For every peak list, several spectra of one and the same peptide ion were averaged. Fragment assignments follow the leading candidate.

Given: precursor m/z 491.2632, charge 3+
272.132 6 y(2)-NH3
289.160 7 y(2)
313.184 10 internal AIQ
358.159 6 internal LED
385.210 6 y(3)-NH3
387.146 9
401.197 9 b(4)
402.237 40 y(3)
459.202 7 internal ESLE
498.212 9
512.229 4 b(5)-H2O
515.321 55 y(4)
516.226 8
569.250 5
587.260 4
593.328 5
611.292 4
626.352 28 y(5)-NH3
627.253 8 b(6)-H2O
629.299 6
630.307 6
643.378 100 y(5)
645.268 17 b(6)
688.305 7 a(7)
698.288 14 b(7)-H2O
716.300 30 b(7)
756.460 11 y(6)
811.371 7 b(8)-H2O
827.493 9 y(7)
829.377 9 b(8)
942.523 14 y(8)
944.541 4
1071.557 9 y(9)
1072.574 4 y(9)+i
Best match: AESLEDAIQIINR
Chance of being right: 99%
Modifications: none | Molecular formula: C62H106N18O23 | Stretches of unproven order: A1-L4, N12-R13

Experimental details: The sample was taken from Zea mays. The method of fragmentation was CID.